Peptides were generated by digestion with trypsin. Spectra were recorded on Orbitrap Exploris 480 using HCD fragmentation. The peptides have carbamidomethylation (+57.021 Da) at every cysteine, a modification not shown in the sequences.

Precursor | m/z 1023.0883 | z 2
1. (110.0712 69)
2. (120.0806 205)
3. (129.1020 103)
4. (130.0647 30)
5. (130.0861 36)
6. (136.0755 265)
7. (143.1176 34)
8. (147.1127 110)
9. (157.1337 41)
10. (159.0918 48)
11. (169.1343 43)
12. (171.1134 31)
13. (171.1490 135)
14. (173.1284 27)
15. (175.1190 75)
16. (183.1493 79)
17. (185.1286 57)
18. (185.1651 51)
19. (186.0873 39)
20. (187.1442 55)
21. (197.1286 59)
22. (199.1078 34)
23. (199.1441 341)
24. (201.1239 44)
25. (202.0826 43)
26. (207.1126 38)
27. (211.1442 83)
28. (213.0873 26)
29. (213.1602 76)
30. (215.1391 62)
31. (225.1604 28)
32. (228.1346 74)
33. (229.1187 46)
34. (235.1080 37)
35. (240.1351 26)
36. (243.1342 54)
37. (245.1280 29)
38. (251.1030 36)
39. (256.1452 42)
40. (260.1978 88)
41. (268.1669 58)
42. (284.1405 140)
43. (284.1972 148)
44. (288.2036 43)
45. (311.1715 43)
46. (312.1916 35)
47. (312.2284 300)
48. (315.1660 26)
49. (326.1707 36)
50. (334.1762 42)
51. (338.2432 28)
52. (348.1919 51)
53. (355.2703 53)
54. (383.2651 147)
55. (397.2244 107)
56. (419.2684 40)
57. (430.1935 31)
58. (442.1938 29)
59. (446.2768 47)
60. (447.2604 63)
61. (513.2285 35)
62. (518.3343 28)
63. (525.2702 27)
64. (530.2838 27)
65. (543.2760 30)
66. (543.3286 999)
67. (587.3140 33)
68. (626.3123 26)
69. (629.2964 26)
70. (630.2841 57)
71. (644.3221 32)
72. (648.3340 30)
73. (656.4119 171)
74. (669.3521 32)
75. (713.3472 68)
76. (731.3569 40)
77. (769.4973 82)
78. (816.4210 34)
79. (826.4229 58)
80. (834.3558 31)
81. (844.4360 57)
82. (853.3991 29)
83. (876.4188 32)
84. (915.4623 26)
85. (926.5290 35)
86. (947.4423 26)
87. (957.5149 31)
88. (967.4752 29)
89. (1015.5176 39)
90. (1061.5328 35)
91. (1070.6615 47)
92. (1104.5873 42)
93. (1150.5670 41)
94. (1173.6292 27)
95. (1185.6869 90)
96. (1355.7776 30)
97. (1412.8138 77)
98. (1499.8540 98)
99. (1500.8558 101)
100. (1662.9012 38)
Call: VVLAYSGGLDTSIIIPWLK [99%]
Elemental formula: C98H157N21O26
Precursor mass error: +0.6 ppm
Bonds covered: 13 of 18
Protein's organism: Dehalobacter restrictus
Precursor neutral mass: 2044.162 Da
Residues the ladder does not order: G7-L9, T11-I13
Fragment ions: y1-H2O 129.1020, y1-NH3 130.0861, imm Y 136.0755, internal-GL-CO 143.1176, y1 147.1127, internal-LA-CO 157.1337, imm W 159.0918, internal-GL 171.1134, a2 171.1490, internal-SI-CO 173.1284, internal-IP-CO 183.1493, internal-LA 185.1286, internal-VL-CO 185.1651, b2 199.1441, internal-SI 201.1239, internal-SGG 202.0826, internal-AY-CO 207.1126, internal-IP 211.1442, internal-VL 213.1602, internal-GGL 228.1346, internal-LD 229.1187, internal-AY 235.1080, internal-YS 251.1030, internal-PW-CO 256.1452, y2 260.1978, internal-PW 284.1405, internal-VLA 284.1972, b3 312.2284, internal-SGGL 315.1660, internal-LAY 348.1919, a4 355.2703, b4 383.2651, internal-IPW 397.2244, y3 446.2768, internal-VLAY 447.2604, y4 543.3286, y5 656.4119, y6 769.4973, y9 1070.6615, y10 1185.6869, y13 1412.8138, y14 1499.8540, y14 13C 1500.8558, y15 1662.9012